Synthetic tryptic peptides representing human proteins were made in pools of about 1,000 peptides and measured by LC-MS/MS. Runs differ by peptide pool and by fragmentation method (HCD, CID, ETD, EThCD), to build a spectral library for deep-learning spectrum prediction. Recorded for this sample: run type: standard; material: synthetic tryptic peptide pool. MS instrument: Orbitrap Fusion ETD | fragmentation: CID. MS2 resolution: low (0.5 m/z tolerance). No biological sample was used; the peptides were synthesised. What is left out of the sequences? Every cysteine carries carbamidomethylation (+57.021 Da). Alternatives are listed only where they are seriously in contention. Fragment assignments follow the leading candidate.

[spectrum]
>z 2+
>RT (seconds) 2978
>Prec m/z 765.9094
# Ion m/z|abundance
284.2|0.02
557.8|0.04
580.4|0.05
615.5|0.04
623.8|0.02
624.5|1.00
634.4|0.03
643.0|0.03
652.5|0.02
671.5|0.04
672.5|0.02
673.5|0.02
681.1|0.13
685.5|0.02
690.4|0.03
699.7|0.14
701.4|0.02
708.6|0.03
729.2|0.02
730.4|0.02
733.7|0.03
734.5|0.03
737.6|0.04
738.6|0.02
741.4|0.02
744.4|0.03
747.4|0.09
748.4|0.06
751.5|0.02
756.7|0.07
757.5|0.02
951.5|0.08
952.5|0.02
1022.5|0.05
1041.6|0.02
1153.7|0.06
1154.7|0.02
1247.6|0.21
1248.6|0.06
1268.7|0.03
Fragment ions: y11 2+ at 624.5 | y11 at 1247.6 | b13 2+ at 699.7 | y12 2+ at 681.1 | y8 at 951.5 | y11 13C at 1248.6 | b11 at 1153.7 | y9 at 1022.5 | b6 at 580.4 | y13 2+ at 737.6 | b12 at 1268.7 | y6 at 741.4 | y8 13C at 952.5 | b11 13C at 1154.7 | b3 at 284.2
Interpretation: GIIPQAPLHLLDED, probability 99%
Modified residues: none | Theoretical neutral mass: 1529.8090 Da | Bonds covered: 9 of 13 | Measured neutral mass: 1529.804 Da